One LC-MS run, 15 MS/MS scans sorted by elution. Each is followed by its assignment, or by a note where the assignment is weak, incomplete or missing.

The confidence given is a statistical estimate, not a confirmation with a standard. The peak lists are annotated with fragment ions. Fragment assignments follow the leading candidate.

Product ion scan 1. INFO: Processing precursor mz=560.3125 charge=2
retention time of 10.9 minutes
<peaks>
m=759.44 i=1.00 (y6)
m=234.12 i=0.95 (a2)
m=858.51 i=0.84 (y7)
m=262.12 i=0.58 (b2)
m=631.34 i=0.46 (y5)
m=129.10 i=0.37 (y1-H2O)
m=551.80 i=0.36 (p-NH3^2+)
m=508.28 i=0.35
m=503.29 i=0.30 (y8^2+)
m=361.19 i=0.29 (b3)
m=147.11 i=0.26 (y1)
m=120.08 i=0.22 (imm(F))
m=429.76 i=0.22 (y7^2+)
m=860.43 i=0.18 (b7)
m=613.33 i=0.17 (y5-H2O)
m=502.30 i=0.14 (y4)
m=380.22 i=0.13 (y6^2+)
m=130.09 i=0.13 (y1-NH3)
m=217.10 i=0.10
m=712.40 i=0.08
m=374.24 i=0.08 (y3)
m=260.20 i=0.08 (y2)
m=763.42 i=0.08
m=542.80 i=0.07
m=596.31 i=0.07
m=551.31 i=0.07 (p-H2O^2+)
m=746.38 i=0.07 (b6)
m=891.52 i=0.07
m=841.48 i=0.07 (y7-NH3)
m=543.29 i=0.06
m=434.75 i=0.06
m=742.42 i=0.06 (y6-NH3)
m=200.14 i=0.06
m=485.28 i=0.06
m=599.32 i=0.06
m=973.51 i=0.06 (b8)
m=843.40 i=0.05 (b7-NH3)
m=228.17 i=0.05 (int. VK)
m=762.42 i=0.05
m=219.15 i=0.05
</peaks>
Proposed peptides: {"NFVKEQNIK": "confident, 99%"}

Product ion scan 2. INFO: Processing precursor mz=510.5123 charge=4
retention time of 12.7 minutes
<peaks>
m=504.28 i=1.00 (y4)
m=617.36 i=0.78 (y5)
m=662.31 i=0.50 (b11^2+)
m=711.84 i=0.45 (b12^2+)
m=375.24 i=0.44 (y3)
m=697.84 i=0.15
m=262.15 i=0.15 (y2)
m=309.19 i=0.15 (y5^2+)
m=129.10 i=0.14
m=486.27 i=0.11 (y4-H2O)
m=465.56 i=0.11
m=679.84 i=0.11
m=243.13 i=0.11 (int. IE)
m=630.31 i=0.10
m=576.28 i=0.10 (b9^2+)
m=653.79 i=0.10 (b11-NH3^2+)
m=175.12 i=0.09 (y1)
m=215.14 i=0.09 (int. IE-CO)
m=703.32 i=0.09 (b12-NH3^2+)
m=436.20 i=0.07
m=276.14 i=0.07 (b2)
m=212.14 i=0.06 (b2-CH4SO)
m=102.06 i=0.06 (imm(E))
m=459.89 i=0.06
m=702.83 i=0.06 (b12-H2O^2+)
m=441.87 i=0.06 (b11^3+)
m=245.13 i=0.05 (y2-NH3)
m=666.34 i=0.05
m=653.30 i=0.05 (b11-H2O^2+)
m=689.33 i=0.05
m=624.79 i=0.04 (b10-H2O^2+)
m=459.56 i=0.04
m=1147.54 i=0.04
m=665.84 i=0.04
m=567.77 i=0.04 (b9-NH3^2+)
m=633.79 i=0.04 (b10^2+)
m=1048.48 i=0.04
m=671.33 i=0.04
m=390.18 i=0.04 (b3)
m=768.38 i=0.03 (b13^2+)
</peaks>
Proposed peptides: {"M(ox)KNFKKDENDGVIEISR": "confident, 98%"}

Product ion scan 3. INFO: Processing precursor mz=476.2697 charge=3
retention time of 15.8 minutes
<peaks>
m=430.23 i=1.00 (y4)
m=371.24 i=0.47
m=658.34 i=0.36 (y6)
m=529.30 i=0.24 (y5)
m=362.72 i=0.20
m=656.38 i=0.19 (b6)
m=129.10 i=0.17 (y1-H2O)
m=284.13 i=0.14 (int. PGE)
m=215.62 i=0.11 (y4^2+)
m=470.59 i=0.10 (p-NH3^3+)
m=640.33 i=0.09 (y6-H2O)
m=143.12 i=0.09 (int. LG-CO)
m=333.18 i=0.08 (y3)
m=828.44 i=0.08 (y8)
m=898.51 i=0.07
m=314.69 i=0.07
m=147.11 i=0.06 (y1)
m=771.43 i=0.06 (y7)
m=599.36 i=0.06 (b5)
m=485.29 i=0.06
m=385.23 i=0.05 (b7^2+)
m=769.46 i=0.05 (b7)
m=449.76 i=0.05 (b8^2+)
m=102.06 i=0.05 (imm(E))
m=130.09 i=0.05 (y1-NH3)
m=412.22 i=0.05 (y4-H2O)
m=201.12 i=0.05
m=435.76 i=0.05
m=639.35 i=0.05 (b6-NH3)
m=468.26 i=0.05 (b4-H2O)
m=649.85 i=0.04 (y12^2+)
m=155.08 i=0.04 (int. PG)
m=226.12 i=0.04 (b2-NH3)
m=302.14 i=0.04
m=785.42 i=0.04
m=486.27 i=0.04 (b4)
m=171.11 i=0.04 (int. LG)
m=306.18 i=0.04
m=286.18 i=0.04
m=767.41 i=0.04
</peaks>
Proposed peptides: {"KNKDLGIEVPGEK": "confident, 99%"}

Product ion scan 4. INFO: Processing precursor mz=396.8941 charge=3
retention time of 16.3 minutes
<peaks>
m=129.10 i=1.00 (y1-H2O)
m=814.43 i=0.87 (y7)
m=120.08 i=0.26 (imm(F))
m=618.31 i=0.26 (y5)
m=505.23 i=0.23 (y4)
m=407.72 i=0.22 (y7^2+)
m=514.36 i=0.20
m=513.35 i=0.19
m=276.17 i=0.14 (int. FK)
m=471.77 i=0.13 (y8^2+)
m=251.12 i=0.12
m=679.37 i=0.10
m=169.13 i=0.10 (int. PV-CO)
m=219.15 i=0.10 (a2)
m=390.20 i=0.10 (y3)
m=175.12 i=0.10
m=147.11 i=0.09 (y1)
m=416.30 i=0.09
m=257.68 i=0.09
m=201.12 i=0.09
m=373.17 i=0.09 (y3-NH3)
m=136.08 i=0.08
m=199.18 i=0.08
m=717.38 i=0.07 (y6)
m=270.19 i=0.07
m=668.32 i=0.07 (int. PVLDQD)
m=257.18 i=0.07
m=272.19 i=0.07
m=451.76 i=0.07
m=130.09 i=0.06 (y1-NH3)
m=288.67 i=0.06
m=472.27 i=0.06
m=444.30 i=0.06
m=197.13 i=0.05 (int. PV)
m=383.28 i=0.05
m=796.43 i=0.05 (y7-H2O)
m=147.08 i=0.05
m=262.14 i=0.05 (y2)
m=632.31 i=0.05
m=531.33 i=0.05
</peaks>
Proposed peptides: {"VFKPVLDQDK": "confident, 99%"}

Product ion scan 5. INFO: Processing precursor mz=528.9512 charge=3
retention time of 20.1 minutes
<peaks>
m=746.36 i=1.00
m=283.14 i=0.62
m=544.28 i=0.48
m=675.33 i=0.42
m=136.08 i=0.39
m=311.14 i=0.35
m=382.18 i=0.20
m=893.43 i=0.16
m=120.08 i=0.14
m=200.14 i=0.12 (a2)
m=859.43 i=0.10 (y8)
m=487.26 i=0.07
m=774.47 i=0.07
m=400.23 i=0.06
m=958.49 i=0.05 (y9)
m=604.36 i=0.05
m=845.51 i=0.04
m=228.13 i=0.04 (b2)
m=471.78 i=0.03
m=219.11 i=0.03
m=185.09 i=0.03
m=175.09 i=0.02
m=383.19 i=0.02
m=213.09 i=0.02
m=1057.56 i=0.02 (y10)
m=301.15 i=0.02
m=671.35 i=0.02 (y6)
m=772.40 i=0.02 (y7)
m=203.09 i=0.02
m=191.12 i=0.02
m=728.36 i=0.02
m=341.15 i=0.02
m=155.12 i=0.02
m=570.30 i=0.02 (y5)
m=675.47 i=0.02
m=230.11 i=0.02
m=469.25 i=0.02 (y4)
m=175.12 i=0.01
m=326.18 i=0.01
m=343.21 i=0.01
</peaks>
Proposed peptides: {"NIATQVVSTTTGQHK": "fairly confident, 90%"}
Likely interfering peptide: YFAMGSGPAR/2 at m/z 528.75, with y1 175.12, b2 311.14, y3 343.21, b3 382.18, y4 400.23, y5 487.26, y6 544.28, y7 675.33, y8 746.36, y9 893.43

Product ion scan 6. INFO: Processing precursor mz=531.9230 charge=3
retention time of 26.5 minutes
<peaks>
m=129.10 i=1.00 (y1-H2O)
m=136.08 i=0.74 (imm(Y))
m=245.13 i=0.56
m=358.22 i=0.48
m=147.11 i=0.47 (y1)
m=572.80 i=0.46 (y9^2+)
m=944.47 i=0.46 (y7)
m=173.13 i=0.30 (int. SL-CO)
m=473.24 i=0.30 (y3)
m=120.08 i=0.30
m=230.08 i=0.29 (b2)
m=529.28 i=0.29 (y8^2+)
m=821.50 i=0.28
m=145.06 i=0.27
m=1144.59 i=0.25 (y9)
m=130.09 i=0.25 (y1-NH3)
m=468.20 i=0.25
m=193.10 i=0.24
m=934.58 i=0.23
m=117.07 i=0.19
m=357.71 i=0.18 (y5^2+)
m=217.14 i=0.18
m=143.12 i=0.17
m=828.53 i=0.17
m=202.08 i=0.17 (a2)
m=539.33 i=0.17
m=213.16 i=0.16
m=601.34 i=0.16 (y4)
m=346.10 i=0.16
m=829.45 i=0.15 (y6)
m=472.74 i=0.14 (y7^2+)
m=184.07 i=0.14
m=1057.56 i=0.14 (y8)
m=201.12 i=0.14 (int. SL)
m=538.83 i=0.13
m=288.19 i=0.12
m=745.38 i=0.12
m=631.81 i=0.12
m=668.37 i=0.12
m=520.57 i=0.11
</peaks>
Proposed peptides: {"NDGYSLDDIKYYK": "confident, 99%"}

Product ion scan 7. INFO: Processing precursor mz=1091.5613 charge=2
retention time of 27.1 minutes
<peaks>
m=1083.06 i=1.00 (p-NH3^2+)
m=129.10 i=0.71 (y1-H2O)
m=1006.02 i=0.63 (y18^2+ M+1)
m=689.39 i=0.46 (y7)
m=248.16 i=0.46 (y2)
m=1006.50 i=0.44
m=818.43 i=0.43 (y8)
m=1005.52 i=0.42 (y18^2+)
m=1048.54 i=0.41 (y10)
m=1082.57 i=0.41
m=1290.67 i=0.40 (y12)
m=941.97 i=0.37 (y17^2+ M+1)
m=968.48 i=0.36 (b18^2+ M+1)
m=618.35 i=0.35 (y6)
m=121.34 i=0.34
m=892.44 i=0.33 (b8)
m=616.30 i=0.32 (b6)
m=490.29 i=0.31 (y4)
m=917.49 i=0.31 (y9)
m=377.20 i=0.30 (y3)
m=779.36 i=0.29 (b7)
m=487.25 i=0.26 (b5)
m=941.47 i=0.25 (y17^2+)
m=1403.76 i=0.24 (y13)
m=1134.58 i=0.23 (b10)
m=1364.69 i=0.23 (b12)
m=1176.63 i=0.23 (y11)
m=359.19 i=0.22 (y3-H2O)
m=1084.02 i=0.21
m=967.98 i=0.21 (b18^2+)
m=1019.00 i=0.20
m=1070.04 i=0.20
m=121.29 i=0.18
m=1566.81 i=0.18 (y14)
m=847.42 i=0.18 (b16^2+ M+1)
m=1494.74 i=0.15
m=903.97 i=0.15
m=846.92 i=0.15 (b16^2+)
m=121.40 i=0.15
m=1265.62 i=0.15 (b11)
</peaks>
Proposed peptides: {"TAKGEEYLNKMVEAGALETK": "tentative, 50%", "TAKGEEYLNKMVEAGAIETK": "tentative, 50%"}
The I/L forms fit the peaks equally well.

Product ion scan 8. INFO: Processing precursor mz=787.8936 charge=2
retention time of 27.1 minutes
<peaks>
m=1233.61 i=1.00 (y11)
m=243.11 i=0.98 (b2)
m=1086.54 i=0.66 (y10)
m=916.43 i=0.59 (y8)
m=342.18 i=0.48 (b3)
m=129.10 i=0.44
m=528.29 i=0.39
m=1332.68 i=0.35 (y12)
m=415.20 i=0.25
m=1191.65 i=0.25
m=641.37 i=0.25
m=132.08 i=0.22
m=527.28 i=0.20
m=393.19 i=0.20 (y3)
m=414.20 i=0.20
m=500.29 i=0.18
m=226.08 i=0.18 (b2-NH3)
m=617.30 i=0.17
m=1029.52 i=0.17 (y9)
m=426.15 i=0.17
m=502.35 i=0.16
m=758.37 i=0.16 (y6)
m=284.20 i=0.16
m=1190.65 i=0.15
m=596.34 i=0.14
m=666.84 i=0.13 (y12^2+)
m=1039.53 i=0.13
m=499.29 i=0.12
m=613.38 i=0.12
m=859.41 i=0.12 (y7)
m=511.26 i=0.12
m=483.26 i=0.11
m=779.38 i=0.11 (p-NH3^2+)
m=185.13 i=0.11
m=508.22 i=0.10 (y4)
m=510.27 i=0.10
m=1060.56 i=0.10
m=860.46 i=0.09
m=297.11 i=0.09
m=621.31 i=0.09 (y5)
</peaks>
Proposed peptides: {"NQVFGLGTHLDSMR": "confident, 99%"}

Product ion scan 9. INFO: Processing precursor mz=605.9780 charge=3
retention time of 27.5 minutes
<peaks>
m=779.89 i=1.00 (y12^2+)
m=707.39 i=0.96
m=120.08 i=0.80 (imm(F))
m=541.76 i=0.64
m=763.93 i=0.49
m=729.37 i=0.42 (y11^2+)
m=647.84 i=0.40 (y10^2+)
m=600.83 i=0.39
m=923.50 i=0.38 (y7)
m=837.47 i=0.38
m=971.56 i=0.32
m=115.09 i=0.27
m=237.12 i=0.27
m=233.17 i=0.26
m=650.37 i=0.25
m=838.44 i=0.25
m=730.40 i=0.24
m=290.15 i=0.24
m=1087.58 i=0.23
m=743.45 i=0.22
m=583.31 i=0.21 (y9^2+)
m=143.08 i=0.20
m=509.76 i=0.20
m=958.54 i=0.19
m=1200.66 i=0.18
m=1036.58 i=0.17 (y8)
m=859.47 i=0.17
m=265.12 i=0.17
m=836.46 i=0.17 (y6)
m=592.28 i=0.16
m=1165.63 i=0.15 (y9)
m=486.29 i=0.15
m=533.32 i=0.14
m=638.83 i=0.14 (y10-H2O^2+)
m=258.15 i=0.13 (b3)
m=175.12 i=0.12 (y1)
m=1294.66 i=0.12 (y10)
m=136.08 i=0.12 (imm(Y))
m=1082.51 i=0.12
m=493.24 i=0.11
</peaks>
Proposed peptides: {"SGITYEELSEEFKKR": "confident, 99%"}
Likely interfering peptide: AAFLNVIEVESKDRPK/3 at m/z 606.01, with b2 143.08, b3 290.15, y8 958.54, y9 1087.58, y10 1200.66

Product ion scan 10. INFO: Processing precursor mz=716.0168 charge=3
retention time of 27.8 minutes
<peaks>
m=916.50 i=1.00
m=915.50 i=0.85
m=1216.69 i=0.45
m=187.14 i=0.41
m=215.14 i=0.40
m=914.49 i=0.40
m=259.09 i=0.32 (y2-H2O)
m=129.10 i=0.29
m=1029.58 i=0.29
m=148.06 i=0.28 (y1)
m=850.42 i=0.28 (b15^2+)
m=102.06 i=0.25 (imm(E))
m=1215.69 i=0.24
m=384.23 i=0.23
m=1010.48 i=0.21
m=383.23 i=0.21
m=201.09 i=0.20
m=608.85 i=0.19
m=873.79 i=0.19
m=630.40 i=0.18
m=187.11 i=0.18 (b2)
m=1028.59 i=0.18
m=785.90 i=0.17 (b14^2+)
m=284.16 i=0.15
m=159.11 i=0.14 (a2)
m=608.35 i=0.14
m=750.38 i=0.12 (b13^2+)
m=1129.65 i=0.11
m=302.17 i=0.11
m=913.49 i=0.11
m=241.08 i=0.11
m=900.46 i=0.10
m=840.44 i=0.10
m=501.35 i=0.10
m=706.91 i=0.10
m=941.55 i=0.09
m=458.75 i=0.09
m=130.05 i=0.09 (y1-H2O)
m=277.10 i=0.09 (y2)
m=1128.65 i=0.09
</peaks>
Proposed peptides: {"SVLEKNKIEEEAEAEVAEE": "fairly confident, 90%"}

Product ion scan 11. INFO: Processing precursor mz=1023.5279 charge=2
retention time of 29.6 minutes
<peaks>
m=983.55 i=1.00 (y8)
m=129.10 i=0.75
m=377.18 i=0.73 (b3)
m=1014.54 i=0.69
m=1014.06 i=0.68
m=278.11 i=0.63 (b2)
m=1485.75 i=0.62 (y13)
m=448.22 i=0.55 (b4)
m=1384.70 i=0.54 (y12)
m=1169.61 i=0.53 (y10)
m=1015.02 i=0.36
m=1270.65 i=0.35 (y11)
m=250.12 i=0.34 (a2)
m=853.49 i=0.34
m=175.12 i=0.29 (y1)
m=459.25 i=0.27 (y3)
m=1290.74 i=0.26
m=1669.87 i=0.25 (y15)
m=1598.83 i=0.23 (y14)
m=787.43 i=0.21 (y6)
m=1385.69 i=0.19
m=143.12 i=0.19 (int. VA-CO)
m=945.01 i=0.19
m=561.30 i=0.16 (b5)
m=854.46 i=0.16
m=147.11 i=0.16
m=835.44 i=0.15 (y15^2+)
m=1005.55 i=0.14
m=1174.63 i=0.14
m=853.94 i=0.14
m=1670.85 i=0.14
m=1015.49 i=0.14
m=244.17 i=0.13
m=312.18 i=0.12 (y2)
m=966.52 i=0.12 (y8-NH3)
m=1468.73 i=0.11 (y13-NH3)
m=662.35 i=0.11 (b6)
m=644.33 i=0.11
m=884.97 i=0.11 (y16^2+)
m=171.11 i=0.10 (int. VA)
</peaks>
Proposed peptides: {"NYVALTNTGEPVNTIFHR": "confident, 99%"}

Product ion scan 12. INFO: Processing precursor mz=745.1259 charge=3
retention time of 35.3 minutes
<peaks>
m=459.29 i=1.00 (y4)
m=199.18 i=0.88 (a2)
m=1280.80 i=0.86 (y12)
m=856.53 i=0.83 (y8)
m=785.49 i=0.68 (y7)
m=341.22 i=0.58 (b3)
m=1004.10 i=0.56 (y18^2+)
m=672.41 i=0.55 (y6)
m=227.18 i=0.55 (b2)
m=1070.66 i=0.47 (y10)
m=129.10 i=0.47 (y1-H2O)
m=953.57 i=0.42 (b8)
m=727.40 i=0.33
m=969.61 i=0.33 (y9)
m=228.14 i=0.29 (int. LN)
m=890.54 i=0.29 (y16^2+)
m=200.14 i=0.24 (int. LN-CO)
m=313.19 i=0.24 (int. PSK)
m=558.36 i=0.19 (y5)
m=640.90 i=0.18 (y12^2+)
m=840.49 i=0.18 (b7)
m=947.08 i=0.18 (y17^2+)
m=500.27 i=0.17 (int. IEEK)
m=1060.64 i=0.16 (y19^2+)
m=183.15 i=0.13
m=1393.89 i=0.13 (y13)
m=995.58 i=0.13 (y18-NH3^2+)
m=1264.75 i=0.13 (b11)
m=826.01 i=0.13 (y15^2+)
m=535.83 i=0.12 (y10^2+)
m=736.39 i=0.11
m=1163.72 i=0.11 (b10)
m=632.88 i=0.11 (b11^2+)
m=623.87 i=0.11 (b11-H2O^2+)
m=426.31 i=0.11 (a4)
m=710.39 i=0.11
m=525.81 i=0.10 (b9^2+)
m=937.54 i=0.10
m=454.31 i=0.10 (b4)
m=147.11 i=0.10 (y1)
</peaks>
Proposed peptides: {"ILNIEEKLPITLALNVPSKK": "confident, 99%"}

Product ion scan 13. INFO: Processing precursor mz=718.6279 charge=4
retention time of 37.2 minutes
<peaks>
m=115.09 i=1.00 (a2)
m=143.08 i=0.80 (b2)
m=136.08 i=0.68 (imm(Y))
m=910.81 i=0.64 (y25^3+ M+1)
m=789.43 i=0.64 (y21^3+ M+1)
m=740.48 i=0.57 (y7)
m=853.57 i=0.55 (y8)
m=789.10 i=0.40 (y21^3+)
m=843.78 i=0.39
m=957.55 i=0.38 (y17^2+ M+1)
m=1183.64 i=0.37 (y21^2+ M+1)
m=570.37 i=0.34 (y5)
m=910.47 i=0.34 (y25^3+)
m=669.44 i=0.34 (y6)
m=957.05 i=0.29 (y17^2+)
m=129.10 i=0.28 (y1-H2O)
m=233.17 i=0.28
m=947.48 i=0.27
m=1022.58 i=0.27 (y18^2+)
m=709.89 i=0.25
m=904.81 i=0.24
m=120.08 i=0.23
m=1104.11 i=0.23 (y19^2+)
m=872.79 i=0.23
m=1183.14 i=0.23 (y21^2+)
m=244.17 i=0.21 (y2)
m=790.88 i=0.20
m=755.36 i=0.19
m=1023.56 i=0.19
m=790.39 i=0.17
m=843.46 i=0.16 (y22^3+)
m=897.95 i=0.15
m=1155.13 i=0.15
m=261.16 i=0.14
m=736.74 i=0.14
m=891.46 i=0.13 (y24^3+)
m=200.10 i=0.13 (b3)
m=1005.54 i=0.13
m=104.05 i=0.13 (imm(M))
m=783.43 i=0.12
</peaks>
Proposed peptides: {"AAGGSYGTYMSEEKLKDMVLAVGRIPK": "fairly confident, 90%"}

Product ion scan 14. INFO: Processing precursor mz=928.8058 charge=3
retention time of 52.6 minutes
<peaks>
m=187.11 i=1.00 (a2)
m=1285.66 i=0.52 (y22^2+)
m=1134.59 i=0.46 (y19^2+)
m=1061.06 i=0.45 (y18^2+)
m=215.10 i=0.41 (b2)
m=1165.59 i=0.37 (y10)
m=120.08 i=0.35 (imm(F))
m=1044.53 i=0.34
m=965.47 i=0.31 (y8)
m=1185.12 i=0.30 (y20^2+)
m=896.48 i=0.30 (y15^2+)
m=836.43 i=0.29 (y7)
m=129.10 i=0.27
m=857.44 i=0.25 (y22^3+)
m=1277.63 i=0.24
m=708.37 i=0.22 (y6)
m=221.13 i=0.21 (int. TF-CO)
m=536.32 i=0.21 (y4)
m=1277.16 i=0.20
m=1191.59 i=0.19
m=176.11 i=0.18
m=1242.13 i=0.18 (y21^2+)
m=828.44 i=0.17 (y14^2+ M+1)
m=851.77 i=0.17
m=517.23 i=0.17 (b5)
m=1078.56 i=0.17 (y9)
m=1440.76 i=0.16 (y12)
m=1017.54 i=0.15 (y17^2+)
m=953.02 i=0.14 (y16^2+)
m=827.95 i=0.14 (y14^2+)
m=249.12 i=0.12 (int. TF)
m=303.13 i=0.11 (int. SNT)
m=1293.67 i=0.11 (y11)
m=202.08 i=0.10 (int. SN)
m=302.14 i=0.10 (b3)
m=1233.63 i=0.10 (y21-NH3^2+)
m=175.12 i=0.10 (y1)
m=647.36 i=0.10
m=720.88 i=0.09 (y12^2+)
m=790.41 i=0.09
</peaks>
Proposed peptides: {"DVSNTFSELHTIFKSLEQGDFTIR": "confident, 99%"}

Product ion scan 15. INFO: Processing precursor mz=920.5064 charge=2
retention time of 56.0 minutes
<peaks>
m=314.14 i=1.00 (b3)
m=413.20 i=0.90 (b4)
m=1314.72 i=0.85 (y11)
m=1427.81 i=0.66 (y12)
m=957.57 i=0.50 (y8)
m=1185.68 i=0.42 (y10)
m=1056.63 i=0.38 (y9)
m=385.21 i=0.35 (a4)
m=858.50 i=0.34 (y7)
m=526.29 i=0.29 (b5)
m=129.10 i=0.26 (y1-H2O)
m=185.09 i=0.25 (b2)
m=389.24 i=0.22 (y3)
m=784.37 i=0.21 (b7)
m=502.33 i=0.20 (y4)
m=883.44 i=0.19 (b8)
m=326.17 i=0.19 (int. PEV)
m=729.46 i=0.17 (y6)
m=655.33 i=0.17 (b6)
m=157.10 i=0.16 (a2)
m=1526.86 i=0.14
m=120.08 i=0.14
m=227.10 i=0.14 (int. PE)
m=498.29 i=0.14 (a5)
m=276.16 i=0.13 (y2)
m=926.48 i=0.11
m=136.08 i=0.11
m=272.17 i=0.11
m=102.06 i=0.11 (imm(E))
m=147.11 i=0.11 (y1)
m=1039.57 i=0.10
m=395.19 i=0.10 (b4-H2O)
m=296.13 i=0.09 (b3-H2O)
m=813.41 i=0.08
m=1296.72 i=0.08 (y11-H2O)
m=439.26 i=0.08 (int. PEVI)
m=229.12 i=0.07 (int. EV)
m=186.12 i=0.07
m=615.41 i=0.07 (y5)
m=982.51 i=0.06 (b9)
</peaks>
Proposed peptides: {"SPEVIEEVVENILLEK": "confident, 99%"}

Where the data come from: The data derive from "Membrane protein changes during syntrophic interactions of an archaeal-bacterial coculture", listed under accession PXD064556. Species in the dataset: Nitratidesulfovibrio vulgaris str. Hildenborough and Methanococcus maripaludis S2. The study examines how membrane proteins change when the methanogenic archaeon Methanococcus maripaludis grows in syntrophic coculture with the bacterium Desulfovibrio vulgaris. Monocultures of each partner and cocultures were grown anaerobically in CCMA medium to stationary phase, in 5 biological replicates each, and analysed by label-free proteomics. The sample: treatment: monoculture; material: whole cells; medium: CCMA medium, anaerobic, 37 °C; time: stationary phase. Protein digestion was performed with trypsin. The spectra come from Orbitrap Exploris 480, and fragmentation was by HCD.